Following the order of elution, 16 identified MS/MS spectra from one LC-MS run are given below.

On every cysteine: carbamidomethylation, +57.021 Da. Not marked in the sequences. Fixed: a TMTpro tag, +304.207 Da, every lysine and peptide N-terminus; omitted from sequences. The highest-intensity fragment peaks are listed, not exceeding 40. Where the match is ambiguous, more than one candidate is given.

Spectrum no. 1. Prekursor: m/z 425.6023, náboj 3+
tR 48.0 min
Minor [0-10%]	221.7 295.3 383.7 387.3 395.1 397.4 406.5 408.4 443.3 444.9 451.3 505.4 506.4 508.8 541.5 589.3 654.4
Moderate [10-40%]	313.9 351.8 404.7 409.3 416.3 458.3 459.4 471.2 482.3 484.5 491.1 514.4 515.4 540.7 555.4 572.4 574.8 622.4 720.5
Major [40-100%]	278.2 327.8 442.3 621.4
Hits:
1. HLVYAVIR	98%
Modified residues: only the fixed ones
Precursor mass error: +1.5 ppm
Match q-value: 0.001
Organism: Homo sapiens
Order not shown by the fragments: V6-R8
Labelled peaks: 621.4: y5 | 327.8: b3^2 | 278.2: b2^2 | 442.3: b1 | 622.4: y5 iso1 | 458.3: y4 | 555.4: b2 | 409.3: b4^2 | 720.5: y6 | 387.3: y3 | 444.9: b5^2 | 443.3: b1 iso1 | 654.4: b3

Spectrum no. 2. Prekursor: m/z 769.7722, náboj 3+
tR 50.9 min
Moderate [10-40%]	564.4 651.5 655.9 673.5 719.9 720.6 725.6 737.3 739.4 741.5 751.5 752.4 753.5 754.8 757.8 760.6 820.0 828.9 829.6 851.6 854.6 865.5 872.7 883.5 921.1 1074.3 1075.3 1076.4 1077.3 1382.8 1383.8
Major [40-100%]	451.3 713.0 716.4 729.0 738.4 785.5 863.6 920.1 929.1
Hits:
1. AHVIGTPCSTQISSLK	90%
Modified residues: only the fixed ones
Precursor mass error: +1.5 ppm
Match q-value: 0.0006
Organism: Homo sapiens
Order not shown by the fragments: A1-I4, G5-T6, P7-Q11
Labelled peaks: 738.4: y4 | 729.0: b11^2 | 920.1: b15-18^2 | 785.5: b12^2 | 451.3: y1 | 929.1: b15^2 | 713.0: y10^2 | 863.6: b14-18^2 | 651.5: y3 | 883.5: b6 | 851.6: y5 | 719.9: b11-18^2 | 820.0: b13-18^2 | 564.4: y2 | 828.9: b13^2 | 872.7: b14^2 | 725.6: b4 | 739.4: y4 iso1 | 865.5: b6-18

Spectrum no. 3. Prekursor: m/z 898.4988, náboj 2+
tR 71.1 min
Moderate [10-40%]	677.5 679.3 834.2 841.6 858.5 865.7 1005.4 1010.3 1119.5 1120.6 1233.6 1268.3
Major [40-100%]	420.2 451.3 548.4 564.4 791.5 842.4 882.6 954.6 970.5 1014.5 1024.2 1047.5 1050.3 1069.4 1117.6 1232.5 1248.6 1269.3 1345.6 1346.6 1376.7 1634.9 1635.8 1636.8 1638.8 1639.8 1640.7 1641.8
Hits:
1. DQMYYNLLK	99%
Modified residues: only the fixed ones
Precursor mass error: -0.3 ppm
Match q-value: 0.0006
Organism: Homo sapiens
Order not shown by the fragments: none
Labelled peaks: 451.3: y1 | 1345.6: b8 | 1232.5: b7 | 548.4: b2 | 564.4: y2 | 842.4: b4 | 791.5: y4 | 1117.6: y6 | 1376.7: y8 | 420.2: b1 | 1248.6: y7 | 954.6: y5 | 1346.6: b8 iso1 | 679.3: b3 | 677.5: y3 | 1005.4: b5 | 1119.5: b6 | 1233.6: b7 iso1

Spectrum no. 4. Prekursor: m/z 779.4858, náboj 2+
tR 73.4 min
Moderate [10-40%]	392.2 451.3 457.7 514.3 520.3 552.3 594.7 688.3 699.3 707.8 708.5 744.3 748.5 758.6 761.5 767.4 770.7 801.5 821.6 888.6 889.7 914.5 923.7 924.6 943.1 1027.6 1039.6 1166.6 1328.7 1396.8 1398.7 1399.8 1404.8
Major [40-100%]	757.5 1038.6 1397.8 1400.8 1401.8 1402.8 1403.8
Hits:
1. SQPAILLLTAAR	99%
Modified residues: only the fixed ones
Precursor mass error: -0.3 ppm
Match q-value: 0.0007
Organism: Homo sapiens
Order not shown by the fragments: P3-A4, L8-R12
Labelled peaks: 1038.6: y10 | 757.5: y7 | 520.3: b2 | 1039.6: y10 iso1 | 1166.6: y11 | 770.7: precursor-18^2 | 758.6: y7 iso1 | 801.5: b5 | 392.2: b1 | 914.5: b6 | 514.3: y5-17 | 1027.6: b7 | 688.3: b4

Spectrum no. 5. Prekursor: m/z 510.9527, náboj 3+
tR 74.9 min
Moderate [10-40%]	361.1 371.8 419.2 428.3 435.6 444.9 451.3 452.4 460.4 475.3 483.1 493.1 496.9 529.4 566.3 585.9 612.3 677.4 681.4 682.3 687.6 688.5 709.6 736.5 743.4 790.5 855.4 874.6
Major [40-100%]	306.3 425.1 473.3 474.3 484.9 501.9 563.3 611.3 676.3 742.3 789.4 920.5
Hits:
1. EEILMHLWR	99%
Modified residues: only the fixed ones
Precursor mass error: +0.9 ppm
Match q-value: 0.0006
Organism: Homo sapiens
Order not shown by the fragments: E1-E2, W8-R9
Labelled peaks: 611.3: y4 | 676.3: b3 | 742.3: y5 | 789.4: b4 | 563.3: b2 | 474.3: y3 | 484.9: y7^2 | 306.3: y4^2 | 920.5: b5 | 529.4: b6^2 | 371.8: y5^2 | 361.1: y2 | 585.9: b7^2 | 677.4: b3 iso1 | 790.5: b4 iso1 | 428.3: y6^2 | 612.3: y4 iso1 | 855.4: y6 | 475.3: y3 iso1 | 743.4: y5 iso1

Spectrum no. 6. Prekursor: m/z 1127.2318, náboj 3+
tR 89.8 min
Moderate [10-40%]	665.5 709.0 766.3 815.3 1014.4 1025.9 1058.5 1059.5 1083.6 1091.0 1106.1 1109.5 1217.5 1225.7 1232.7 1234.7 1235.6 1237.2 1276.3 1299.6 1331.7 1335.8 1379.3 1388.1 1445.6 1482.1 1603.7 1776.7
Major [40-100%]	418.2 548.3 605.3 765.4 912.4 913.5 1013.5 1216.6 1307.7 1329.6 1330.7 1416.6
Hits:
1. LPSNVDQSALSCSLSADGM(ox)LTFCGPK	99%
Modified residues: oxidation on M19
Precursor mass error: -0.6 ppm
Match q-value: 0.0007
Organism: Homo sapiens
Order not shown by the fragments: P2-V5, S8-A9, C12-L14, S15-A16, G18-L20, P25-K26
Labelled peaks: 765.4: y4 | 912.4: y5 | 1329.6: b10 | 605.3: y3 | 1013.5: y6 | 913.5: y5 iso1 | 1330.7: y9 | 418.2: b1 | 548.3: y2 | 1216.6: b9 | 1416.6: b24^2 or b11 | 1025.9: y16^2 or b17^2 | 1388.1: b23^2 | 665.5: b10^2 or y9^2 | 1225.7: y20^2 | 766.3: y4 iso1 | 1776.7: b14 | 1445.6: y10 | 1014.4: y6 iso1 | 1482.1: y25^2 | 1058.5: b7 | 709.0: b11^2 | 815.3: b5 | 1603.7: y12 | 1217.5: b9 iso1 | 1234.7: b21^2 | 1379.3: b23-18^2 | 1331.7: y9 iso1 | 1109.5: y7-17 or y18-17^2

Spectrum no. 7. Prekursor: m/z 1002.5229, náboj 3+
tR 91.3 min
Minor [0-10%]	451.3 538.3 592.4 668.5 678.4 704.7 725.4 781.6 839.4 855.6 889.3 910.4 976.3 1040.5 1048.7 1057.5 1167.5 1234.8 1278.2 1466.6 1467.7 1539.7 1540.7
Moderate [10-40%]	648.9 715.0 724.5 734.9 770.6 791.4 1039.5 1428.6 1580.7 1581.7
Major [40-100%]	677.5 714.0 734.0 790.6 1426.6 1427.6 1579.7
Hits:
1. SSLSCSLQEGLIPGSQFWDASK	99%
Modified residues: only the fixed ones
Precursor mass error: +0.3 ppm
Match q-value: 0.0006
Organism: Homo sapiens
Order not shown by the fragments: S1-C5, S6-Q8, P13-Q16, D19-A20
Labelled peaks: 714.0: y10^2 | 734.0: b11^2 | 1426.6: y10 | 790.6: b12^2 | 677.5: b10^2 | 1427.6: y10 iso1 | 1579.7: b12 | 1580.7: b12 iso1 | 770.6: y11^2 | 648.9: b9^2 | 724.5: y4 | 1466.6: b11 | 451.3: y1 | 538.3: y2 | 1234.8: b20^2 | 910.4: y5 | 1048.7: b17^2 | 725.4: y4 iso1 | 1467.7: b11 iso1 | 839.4: b5 | 1278.2: b21^2 | 1057.5: y6 | 1539.7: y11 | 1167.5: b8 | 855.6: y13^2 | 1540.7: y11 iso1 | 781.6: b12-18^2

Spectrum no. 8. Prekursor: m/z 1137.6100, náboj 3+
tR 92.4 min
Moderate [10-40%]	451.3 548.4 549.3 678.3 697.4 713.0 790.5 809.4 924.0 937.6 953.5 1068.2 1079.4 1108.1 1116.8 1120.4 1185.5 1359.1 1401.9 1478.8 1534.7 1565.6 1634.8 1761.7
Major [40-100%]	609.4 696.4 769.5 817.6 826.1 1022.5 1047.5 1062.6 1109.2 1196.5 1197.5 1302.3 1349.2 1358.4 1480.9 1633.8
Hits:
1. SATLLYDQPLQVFTGSSSSSDLISGTK	90%
Modified residues: only the fixed ones
Precursor mass error: -0.9 ppm
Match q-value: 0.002
Organism: Homo sapiens
Order not shown by the fragments: S1-L5, D7-Q8, P9-Q11, F13-L22, G25-T26
Labelled peaks: 696.4: y4 | 1196.5: b8 | 1358.4: b23^2 | 1197.5: b8 iso1 | 609.4: y3 | 1480.9: b26^2 | 1633.8: b12 | 1349.2: b23-18^2 | 451.3: y1 | 809.4: y5 | 790.5: b5 | 1108.1: y19^2 | 953.5: b6 | 1401.9: b24^2 | 1634.8: b12 iso1 | 697.4: y4 iso1 | 1359.1: y23-17^2 or y23-18^2 | 1534.7: b11

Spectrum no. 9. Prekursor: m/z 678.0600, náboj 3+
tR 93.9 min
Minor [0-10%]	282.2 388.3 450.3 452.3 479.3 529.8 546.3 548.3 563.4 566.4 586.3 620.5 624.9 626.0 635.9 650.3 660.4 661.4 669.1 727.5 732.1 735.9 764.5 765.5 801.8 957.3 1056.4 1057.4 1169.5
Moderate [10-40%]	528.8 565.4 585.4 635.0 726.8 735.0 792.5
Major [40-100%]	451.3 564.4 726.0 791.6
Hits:
1. YDENMVLVSLLK	99%
Modified residues: only the fixed ones
Precursor mass error: +0.5 ppm
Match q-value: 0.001
Organism: Homo sapiens
Order not shown by the fragments: Y1-V6, S9-L10
Labelled peaks: 791.6: b11^2 | 564.4: y2 | 451.3: y1 | 635.0: b8^2 | 585.4: b7^2 | 565.4: y2 iso1 | 735.0: b10^2 | 528.8: b6^2 | 452.3: y1 iso1 | 1056.4: b6 | 764.5: y4 | 1057.4: b6 iso1 | 660.4: y3-17 | 546.3: y2-18 | 765.5: y4 iso1 | 1169.5: b7

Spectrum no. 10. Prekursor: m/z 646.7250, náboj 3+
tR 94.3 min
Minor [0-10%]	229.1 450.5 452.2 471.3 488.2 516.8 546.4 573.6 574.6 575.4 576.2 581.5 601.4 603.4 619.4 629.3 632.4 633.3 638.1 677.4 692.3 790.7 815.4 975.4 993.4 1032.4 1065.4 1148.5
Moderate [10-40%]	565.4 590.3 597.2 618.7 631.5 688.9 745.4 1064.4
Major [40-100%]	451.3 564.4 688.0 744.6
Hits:
1. EGVIGCLDLILK	99%
Modified residues: only the fixed ones
Precursor mass error: +0.8 ppm
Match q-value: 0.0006
Organism: Homo sapiens
Order not shown by the fragments: E1-V3, G5-D8
Labelled peaks: 688.0: b10^2 | 744.6: b11^2 | 451.3: y1 | 564.4: y2 | 631.5: b9^2 | 618.7: y8^2 | 590.3: b3 | 565.4: y2 iso1 | 574.6: b8^2 | 452.2: y1 iso1 | 677.4: y3 | 546.4: y2-18 | 790.7: y4 | 1148.5: b8

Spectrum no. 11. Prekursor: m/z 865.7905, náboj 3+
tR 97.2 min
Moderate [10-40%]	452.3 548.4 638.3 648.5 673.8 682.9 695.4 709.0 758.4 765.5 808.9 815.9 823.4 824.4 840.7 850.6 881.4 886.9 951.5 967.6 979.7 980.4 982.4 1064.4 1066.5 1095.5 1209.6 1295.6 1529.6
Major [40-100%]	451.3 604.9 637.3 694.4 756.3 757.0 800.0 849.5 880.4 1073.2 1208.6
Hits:
1. TAENFDLLSSFSVGEGWK	99%
Modified residues: only the fixed ones
Precursor mass error: -0.7 ppm
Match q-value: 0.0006
Organism: Homo sapiens
Order not shown by the fragments: T1-D6, S10-F11
Labelled peaks: 880.4: y5 | 451.3: y1 | 849.5: b13-18^2 | 694.4: y3 | 756.3: b11-18^2 | 1073.2: b17^2 | 800.0: b12-18^2 | 637.3: y2 | 604.9: b8^2 | 1208.6: b8 | 823.4: y4 | 648.5: b9^2 | 881.4: y5 iso1 | 808.9: b12^2 | 548.4: b7^2 | 1066.5: y7 | 980.4: b16^2 | 951.5: b15^2 | 682.9: b10-18^2 | 695.4: y3 iso1 | 1209.6: b8 iso1 | 1529.6: b11 | 1095.5: b7 or y17^2 | 886.9: b14^2 | 982.4: b6 | 1295.6: b9 | 765.5: b11^2 | 638.3: y2 iso1 | 452.3: y1 iso1 | 824.4: y4 iso1

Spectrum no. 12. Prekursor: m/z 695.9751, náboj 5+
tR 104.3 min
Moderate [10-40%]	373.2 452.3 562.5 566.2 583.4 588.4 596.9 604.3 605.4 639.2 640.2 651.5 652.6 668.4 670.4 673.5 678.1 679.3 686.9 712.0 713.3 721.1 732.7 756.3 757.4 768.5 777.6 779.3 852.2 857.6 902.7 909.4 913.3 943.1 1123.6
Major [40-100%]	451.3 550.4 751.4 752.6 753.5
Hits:
1. EAVFPFQPGSVAEVCITFDQANLTVK	90%
Modified residues: only the fixed ones
Precursor mass error: +1.1 ppm
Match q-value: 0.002
Organism: Homo sapiens
Order not shown by the fragments: E1-V3, P5-Q7, P8-V14, D19-L23
Labelled peaks: 451.3: y1 | 751.4: b4 | 550.4: y2 | 604.3: b3 | 721.1: y10^2 | 670.4: y9^2 | 651.5: y3 | 452.3: y1 iso1 | 777.6: y11^2 | 857.6: y12^2 | 596.9: y8^2 | 1123.6: b7 | 605.4: b3 iso1

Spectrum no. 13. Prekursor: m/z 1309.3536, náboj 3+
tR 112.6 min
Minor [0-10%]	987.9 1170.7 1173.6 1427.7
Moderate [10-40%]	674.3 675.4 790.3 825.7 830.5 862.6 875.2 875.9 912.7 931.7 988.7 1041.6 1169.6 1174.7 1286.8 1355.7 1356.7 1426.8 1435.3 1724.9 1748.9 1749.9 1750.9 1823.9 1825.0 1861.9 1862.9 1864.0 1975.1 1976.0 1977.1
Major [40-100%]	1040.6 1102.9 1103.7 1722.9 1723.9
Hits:
1. GLDYYTGVIYEAVLLQTPAQAGEEPLGVGSVAAGGR	90%
Modified residues: only the fixed ones
Precursor mass error: -1.1 ppm
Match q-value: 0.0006
Organism: Homo sapiens
Order not shown by the fragments: G1-V8, I9-E11, P18-Q20, G22-E23, P25-L26, G27-V28, G29-R36
Labelled peaks: 1040.6: y12 | 1722.9: y19 | 1723.9: y19 iso1 | 931.7: b14^2 | 875.2: b13^2 | 1041.6: y12 iso1 | 825.7: b12^2 | 1749.9: b13 iso1 | 1748.9: b13 | 1975.1: b15 | 830.5: y10 | 1169.6: y13 | 1861.9: b14 | 1823.9: y20 | 912.7: y20^2 | 1825.0: y20 iso1 | 1355.7: y15 | 674.3: y8 | 1426.8: y16 | 1174.7: y25^2 | 1170.7: y13 iso1 | 1427.7: y16 iso1 | 1173.6: b8

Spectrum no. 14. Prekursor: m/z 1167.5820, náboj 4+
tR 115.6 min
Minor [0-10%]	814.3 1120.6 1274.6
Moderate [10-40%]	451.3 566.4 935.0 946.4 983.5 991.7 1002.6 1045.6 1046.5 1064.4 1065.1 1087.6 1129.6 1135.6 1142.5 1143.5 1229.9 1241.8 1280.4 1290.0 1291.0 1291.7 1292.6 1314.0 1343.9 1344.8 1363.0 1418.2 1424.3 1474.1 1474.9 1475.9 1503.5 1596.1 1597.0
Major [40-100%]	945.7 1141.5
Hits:
1. DGKPFDEQDEVLM(ox)ESLTQFLGWSVMNTDTYDK	90%
Modified residues: oxidation on M13
Precursor mass error: +1.5 ppm
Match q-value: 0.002
Organism: Homo sapiens
Order not shown by the fragments: D1-V11, S15-L16, Q18-L20, G21-W22, S23-V24, M25-T27, D28-Y30
Labelled peaks: 945.7: y5 | 1065.1: b13^2 | 1596.1: b22^2 | 566.4: y2 | 935.0: b11^2 | 1229.9: b16^2 | 1135.6: b5-18 | 1143.5: y7-17 | 1280.4: b17^2 | 991.7: b12^2 | 1291.7: y8 | 1129.6: b14^2 | 1343.9: y20^2 | 1474.1: b20^2 | 1292.6: y8 iso1 | 451.3: y1 | 1274.6: y8-17

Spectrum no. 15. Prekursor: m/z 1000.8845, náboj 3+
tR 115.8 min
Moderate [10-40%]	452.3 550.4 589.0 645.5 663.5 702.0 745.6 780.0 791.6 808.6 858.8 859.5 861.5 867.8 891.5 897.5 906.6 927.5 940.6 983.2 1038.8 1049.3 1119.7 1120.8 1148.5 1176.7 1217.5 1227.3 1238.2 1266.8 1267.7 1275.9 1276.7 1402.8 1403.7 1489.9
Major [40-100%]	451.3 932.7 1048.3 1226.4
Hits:
1. DLNTLAEDLLSSGTFNVDQIVK	99%
Modified residues: only the fixed ones
Precursor mass error: +0.1 ppm
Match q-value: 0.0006
Organism: Homo sapiens
Order not shown by the fragments: D1-L5, A6-D8, S12-T14, N16-V17
Labelled peaks: 1226.4: b20^2 | 1048.3: b17^2 | 451.3: y1 | 932.7: b15-18^2 or b6 | 550.4: y2 | 1275.9: b21^2 | 1119.7: y7 | 906.6: y5 | 645.5: y3-18 or b9^2 | 1402.8: b10 | 1266.8: y8 | 702.0: b10^2 | 1120.8: y7 iso1 | 663.5: y3 | 1267.7: y8 iso1 | 861.5: b5 | 589.0: b8^2 | 1403.7: b10 iso1 | 780.0: b12-18^2 | 867.8: b14^2 | 1176.7: b8 | 791.6: y4 | 745.6: b11^2 | 1489.9: b11 | 452.3: y1 iso1 | 808.6: b13-18^2

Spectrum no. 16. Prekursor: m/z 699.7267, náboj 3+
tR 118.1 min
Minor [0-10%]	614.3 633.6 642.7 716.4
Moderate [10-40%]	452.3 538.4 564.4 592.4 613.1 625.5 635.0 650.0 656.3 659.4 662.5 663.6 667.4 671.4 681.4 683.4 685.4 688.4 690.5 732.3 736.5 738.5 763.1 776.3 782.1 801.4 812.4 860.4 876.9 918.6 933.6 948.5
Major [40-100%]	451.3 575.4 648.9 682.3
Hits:
1. QIVAGVNYFLDVELGR	90%
Modified residues: only the fixed ones
Precursor mass error: -0.4 ppm
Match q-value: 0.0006
Organism: Homo sapiens
Order not shown by the fragments: Q1-A4, G5-Y8, G15-R16
Labelled peaks: 648.9: b9^2 | 575.4: b8^2 | 933.6: b14^2 | 812.4: b12^2 | 948.5: y8 | 688.4: y6 | 801.4: y7 | 876.9: b13^2 | 763.1: b11^2 | 716.4: b4

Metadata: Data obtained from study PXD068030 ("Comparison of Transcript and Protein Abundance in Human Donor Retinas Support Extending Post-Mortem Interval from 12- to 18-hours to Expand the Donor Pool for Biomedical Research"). The sample under study is from Homo sapiens. The proteins underwent trypsin digestion. Precursors were fragmented using CID; instrument: Orbitrap Eclipse. Fragment tolerance: 0.5 m/z.